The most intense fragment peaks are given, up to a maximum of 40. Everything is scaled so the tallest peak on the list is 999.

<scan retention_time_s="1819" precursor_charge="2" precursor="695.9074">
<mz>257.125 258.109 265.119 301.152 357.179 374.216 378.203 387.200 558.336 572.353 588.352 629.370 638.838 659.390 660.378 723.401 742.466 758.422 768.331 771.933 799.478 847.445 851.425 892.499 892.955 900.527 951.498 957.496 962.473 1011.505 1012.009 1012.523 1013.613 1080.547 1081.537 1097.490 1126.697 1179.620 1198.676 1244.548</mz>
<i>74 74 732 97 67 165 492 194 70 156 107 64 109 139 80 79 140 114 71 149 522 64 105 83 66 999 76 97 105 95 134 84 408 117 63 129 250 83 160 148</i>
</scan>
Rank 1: TYLITGGLGGIGLR
Match confidence: 90%
Calculated mass: 1389.7980 Da; Error: +1.6 ppm; Matched intensity: 53%; Neutral mass: 1389.800 Da; Stretches of unproven order: T1-Y2, G6-L8, G9-R14
Peak annotations:
265.12 → b2
378.20 → b3
572.35 → y6
799.48 → y9
900.53 → y10
1013.61 → y11
1126.70 → y12
1198.68 → b13-H2O
Likely co-fragmented peptide: AGEKNQGVIGLHPGTIPDEIEAGLNVR (4+, m/z 696.87): b3 258.11, y5 558.34, y6 629.37, y7 758.42

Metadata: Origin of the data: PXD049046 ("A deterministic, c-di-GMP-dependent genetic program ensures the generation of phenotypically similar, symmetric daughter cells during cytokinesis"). In terms of species, the sample is from Myxococcus xanthus. Sample details: material: cells; treatment: biotin 100 µM and cephalexin 35 µg/ml; time: 4 h; medium: 1% CTT liquid medium; extract: streptavidin enrichment of biotinylated proteins, on-bead tryptic digest. Digest: trypsin. Instrument: Orbitrap Exploris 480 (fragmentation by HCD).